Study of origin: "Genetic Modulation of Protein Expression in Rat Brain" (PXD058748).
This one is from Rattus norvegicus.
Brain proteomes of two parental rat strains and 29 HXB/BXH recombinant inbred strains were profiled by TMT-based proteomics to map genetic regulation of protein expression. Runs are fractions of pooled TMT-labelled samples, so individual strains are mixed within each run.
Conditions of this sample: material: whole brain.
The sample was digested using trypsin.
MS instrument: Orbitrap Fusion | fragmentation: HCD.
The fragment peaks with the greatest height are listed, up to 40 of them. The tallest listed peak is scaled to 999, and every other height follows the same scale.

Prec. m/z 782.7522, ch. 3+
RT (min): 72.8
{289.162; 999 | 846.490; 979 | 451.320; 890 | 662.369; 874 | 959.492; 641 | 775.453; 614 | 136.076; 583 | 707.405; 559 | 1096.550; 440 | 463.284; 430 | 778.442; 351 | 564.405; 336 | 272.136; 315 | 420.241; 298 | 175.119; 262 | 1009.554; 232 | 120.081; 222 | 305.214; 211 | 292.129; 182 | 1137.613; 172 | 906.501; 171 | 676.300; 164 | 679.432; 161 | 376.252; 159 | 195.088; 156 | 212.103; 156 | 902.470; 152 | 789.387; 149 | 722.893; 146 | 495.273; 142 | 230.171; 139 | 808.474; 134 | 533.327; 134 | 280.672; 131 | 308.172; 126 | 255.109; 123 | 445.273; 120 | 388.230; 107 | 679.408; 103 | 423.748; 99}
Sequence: [TMTpro]-DLELAYQLHGLLNTGDNR [confident]
Mods: a TMTpro tag on the N-terminus; Monoisotopic mass: 2345.2300 Da; Mass error: +2.0 ppm; Explained intensity: 63%; Backbone bonds with an ion: 14 of 17; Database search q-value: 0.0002; Precursor neutral mass: 2345.235 Da
Peak annotations:
y1: 175.119
y2: 289.162
y6: 676.300
y7: 789.387
y8: 902.470
y9: 959.492
y10: 1096.550
b1: 420.241
b2: 533.327
b3: 662.369
b4: 775.453
b5: 846.490
b6: 1009.554
b7: 1137.613
b10^2: 722.893
y2-17: 272.136
HG internal: 195.088
YQ internal: 292.129
LHG internal: 308.172
immonium Y: 136.076
tag ion: 305.214